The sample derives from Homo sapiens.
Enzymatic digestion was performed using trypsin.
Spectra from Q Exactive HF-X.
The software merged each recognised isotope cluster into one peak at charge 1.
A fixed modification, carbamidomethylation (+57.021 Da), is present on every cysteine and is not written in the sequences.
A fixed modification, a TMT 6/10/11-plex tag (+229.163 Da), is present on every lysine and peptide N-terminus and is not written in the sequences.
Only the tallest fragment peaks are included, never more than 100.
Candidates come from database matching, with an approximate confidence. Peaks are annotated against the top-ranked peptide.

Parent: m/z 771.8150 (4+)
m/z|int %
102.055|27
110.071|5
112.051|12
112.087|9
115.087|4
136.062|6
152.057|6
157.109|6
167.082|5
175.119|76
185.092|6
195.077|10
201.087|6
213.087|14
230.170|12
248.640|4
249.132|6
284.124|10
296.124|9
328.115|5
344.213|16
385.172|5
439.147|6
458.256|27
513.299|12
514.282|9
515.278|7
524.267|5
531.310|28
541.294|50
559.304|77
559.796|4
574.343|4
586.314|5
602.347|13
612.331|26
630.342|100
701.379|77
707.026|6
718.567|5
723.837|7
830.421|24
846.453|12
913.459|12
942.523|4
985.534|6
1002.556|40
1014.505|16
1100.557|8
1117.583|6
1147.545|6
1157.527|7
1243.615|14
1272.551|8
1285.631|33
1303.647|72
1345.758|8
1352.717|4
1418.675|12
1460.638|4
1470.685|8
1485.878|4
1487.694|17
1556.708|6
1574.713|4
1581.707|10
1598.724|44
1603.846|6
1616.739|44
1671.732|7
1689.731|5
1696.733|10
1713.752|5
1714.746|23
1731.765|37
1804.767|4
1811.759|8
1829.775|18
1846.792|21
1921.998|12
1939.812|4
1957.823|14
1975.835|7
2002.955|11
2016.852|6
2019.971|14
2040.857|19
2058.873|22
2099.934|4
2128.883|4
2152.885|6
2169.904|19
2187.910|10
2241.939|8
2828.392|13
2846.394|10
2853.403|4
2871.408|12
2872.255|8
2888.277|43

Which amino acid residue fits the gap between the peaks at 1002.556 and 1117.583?
Between the peaks lies a gap of 115.027, matching aspartate (D), for which the residue mass is 115.027.

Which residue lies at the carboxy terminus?
Arginine, i.e. R.

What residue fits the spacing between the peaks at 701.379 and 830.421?
The separation is 129.042, consistent with glutamate (E) at residue mass 129.043.

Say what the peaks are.
- 102.055: Imm-E
- 112.087: Imm-R-NH3
- 157.109: y1-H2O+
- 175.119: y1+
- 201.087: int. AE
- 230.170: tag ion
- 344.213: b1+
- 458.256: b2+
- 531.310: a3+
- 541.294: b3-H2O+
- 559.304: b3+
- 574.343: y5+
- 602.347: a4+
- 612.331: b4-H2O+
- 630.342: b4+
- 701.379: b5+
- 830.421: b6+
- 846.453: y9+
- 913.459: b7-H3PO4+
- 985.534: y10-NH3+
- 1002.556: y10+
- 1100.557: y11-NH3+
- 1117.583: y11+
- 1157.527: b9-H3PO4+
- 1272.551: b10-H3PO4+
- 1285.631: y13-H2O+
- 1303.647: y13+
- 1418.675: y14+
- 1487.694: y15-H3PO4+
- 1616.739: y16-H3PO4+
- 1731.765: y17-H3PO4+
- 1846.792: y18-H3PO4+
- 1975.835: y19-H3PO4+

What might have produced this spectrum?
NNTAAET(+79.97)EDDES(+79.97)DGEDRGGGTSGVRR
Assignment confidence: secure
Next best: n/a